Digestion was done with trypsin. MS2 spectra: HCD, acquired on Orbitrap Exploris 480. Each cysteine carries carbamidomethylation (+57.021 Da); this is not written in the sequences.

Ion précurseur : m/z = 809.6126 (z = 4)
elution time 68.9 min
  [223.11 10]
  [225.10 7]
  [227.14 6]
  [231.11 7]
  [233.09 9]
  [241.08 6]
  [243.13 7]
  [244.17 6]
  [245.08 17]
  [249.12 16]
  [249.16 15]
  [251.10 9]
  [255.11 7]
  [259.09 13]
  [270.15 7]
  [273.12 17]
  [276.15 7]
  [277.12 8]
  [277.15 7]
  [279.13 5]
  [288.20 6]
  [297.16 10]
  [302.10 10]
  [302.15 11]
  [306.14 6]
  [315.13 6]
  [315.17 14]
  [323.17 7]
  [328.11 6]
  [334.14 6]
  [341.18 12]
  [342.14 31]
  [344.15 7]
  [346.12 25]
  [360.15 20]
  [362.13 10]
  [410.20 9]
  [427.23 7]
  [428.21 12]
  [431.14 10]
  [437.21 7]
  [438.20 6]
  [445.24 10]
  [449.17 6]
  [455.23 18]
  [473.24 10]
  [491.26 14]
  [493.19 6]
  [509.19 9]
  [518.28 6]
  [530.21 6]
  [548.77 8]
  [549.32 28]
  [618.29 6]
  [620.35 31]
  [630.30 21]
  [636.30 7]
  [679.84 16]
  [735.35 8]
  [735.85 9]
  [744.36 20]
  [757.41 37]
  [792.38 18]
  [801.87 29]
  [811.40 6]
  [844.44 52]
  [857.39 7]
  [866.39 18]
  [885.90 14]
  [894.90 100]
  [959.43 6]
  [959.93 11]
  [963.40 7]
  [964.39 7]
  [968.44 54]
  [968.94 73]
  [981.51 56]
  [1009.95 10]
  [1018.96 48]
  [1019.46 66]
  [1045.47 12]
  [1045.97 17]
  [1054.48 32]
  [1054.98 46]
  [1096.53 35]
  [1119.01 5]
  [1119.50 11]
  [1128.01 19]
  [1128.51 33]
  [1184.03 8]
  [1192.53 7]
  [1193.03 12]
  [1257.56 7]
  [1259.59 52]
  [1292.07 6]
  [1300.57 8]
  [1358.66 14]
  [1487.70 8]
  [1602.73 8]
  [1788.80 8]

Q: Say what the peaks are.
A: int(YS-CO) = 223.11, int(HS) = 225.10, int(TF-H2O) = 231.11, int(YS-H2O) = 233.09, int(EE-H2O) = 241.08, int(ED) = 245.08, int(TF) = 249.12, int(LY-CO) = 249.16, int(YS) = 251.10, b3-H2O = 255.11, int(EE) = 259.09, b3 = 273.12, int(EF) = 277.12, int(LY) = 277.15, y2 = 288.20, int(NSL-H2O) = 297.16, int(GED) = 302.10, int(TFG) = 306.14, int(NSL) = 315.17, int(SEE-H2O) = 328.11, int(FGE) = 334.14, b4-H2O = 342.14, int(DEV) = 344.15, int(SEE) = 346.12, b4 = 360.15, int(GEDE) = 431.14, a5 = 445.24, int(FGED) = 449.17, b5-H2O = 455.23, b5 = 473.24, y9++ = 491.26, int(SEEF) = 493.19, int(YSEE) = 509.19, y10++ = 548.77, y5 = 549.32, b6-H2O = 618.29, y6 = 620.35, y11++ = 630.30, b6 = 636.30, y12++ = 679.84, y13-H2O++ = 735.35, y13-H2O++ iso1 = 735.85, y13++ = 744.36, y7 = 757.41, y14++ = 801.87, y8 = 844.44, y15-H2O++ = 857.39, y15++ = 866.39, y16-H2O++ = 885.90, y16++ = 894.90, y25+++ = 959.43, y17-NH3++ = 959.93, b9-NH3 = 964.39, y17++ = 968.44, y17++ iso1 = 968.94, y9 = 981.51, y18-H2O++ = 1009.95, y18++ = 1018.96, y18++ iso1 = 1019.46, y19-H2O++ = 1045.47, y19-NH3++ = 1045.97, y19++ = 1054.48, y19++ iso1 = 1054.98, y10 = 1096.53, y20-H2O++ = 1119.01, y20-NH3++ = 1119.50, y20++ = 1128.01, y20++ iso1 = 1128.51, y21-NH3++ = 1184.03, y21++ = 1192.53, y21++ iso1 = 1193.03, y11 = 1259.59, y23-NH3++ = 1292.07, b12 = 1300.57, y12 = 1358.66, y13 = 1487.70, y14 = 1602.73, y16 = 1788.80

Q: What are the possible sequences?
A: SANSLYSEEFATFGEDEVYDHSHAGGFIR
Est. probability: 99%

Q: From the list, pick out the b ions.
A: b3, b4, b5, b6 and b12.